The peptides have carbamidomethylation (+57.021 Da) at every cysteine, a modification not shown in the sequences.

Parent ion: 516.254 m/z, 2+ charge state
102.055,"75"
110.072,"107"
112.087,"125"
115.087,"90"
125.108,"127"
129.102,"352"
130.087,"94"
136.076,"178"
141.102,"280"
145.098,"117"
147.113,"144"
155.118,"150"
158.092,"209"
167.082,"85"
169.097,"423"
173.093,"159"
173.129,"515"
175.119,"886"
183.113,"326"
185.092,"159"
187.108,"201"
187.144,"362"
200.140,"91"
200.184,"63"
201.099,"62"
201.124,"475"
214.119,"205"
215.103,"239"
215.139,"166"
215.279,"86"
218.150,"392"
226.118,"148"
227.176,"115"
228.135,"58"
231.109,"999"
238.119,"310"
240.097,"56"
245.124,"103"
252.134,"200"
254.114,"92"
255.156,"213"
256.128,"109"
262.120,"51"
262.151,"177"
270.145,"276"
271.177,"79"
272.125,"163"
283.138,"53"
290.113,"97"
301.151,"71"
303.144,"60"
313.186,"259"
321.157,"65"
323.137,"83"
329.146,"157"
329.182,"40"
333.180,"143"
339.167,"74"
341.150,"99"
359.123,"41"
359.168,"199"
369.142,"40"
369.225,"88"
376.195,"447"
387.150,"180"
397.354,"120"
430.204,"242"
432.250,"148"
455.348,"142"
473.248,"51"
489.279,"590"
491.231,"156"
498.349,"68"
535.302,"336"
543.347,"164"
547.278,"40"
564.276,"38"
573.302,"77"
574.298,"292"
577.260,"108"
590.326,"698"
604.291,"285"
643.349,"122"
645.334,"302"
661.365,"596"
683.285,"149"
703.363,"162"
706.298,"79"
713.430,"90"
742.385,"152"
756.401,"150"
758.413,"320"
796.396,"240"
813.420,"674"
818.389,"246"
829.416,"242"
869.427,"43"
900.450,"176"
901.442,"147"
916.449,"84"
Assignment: GGVDVGDVDAK 90%
Formula: C42H70N12O18
Calculated mass: 1030.4931 Da
Intensity explained: 15%
Backbone bonds with an ion: 8 of 10
Precursor neutral mass: 1030.493 Da
Termini: one end was not made by the enzyme
Fragment annotation: 129.102 (y1-H2O) | 130.087 (y1-NH3) | 147.113 (y1) | 200.140 (y2-H2O) | 201.124 (y2-NH3) | 214.119 (b3) | 218.150 (y2) | 301.151 (a4) | 329.146 (b4) | 333.180 (y3) | 432.250 (y4) | 547.278 (y5) | 604.291 (y6) | 703.363 (y7) | 818.389 (y8)

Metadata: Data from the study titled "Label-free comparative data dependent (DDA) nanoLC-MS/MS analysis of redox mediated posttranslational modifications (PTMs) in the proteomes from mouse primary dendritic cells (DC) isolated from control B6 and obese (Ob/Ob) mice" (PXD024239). The sample is from Mus musculus. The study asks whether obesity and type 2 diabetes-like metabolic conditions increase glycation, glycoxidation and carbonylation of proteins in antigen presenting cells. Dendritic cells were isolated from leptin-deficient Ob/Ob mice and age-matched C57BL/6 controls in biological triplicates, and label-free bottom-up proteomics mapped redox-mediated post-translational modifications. Splenic dendritic cells (Flt3-L expanded) lysed; reduced (TCEP), alkylated (iodoacetamide), digested with Lys-C, trypsin and Glu-C; C18 desalted. Easy nLC 1000, 120 min gradient, Q Exactive HF positive DDA top15 HCD; technical duplicates. The digestion used trypsin. Which instrument? Q Exactive HF.